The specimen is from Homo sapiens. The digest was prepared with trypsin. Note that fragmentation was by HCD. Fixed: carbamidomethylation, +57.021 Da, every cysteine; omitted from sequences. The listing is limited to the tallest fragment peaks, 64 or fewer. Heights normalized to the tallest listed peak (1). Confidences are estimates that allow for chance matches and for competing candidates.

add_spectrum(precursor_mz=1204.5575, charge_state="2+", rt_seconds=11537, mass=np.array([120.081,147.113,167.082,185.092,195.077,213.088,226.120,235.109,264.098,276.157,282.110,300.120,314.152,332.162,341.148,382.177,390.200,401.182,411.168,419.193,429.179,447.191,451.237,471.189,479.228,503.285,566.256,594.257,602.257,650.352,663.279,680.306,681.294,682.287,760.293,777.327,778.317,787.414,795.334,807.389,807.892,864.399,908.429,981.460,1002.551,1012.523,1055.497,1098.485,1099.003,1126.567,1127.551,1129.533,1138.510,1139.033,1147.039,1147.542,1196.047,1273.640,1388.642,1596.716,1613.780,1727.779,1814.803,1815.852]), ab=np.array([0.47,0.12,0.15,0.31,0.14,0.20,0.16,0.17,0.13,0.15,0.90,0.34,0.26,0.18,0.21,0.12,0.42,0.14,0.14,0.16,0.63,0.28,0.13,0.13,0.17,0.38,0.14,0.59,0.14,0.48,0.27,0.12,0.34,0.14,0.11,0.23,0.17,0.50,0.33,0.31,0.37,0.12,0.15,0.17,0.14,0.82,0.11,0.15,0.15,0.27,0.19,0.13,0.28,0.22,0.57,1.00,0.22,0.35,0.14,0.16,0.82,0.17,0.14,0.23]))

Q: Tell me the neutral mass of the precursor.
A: From (m/z − 1.00728) × 2 we get 2407.100 Da.

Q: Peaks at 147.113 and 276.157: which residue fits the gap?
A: The interval measures 129.044 and matches glutamate (E), residue mass 129.043.

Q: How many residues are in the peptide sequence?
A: 20 residues.

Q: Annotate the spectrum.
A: imm. F (120.081) | y1 (147.113) | a2 (185.092) | b2-H2O (195.077) | b2 (213.088) | internal PQ (226.120) | internal SF (235.109) | y2 (276.157) | b3-H2O (282.110) | b3 (300.120) | internal PSF-H2O (314.152) | internal PSF (332.162) | internal PQD (341.148) | internal SFF (382.177) | y3 (390.200) | a4 (419.193) | b4-H2O (429.179) | b4 (447.191) | internal PSFF (479.228) | y4 (503.285) | b5 (594.257) | internal PQDFN (602.257) | y5 (650.352) | b6-H2O (663.279) | internal PSFFSN (680.306) | b6 (681.294) | b7-H2O (777.327) | y6 (787.414) | b7 (795.334) | y13(2+) (807.389) | y13(2+) M+1 (807.892) | y16(2+) (981.460) | y8 (1012.523) | y9 (1126.567) | y19(2+) (1147.039) | y19(2+) M+1 (1147.542) | parent-NH3(2+) (1196.047) | y10 (1273.640) | y13 (1613.780)

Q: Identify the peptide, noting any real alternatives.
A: DPSFFSNPQDFNPQHFLNEK
Certainty: 0.99